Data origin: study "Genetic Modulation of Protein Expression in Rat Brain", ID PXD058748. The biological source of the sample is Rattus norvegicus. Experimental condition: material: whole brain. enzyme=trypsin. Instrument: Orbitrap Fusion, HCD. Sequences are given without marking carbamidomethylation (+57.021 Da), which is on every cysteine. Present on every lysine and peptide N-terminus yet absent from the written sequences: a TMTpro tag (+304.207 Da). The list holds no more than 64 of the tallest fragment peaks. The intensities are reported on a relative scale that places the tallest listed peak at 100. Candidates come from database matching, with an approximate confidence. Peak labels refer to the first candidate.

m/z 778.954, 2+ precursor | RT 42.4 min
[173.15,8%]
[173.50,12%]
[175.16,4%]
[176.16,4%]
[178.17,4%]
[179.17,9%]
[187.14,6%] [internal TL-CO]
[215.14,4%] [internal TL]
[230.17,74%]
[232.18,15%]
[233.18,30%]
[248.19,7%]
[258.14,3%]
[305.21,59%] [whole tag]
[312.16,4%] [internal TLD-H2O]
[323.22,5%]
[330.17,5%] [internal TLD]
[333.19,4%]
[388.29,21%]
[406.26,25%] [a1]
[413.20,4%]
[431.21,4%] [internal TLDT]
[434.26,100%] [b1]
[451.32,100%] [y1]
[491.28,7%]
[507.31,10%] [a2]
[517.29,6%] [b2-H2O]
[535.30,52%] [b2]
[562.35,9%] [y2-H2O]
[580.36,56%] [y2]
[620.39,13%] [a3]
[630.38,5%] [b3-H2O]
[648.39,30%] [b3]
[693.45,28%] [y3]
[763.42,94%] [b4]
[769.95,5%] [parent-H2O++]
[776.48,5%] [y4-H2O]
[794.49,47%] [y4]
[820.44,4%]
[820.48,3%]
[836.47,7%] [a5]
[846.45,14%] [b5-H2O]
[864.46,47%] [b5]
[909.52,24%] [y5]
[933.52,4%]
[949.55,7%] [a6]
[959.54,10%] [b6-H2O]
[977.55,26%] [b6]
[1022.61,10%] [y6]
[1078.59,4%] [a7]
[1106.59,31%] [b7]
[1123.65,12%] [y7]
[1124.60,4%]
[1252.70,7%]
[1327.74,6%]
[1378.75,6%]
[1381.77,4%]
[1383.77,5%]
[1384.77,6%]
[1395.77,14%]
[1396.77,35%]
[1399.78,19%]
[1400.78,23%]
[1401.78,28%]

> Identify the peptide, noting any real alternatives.
ETLDTLEK, probability 0.99

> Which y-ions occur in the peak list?
y1, y2, y3, y4, y5, y6 and y7.

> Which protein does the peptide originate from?
Nardilysin (Nrdc, P47245), residues 398 to 405.

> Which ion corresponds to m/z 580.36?
m/z 580.36: y2, the last 2 residues (EK), charge 1+.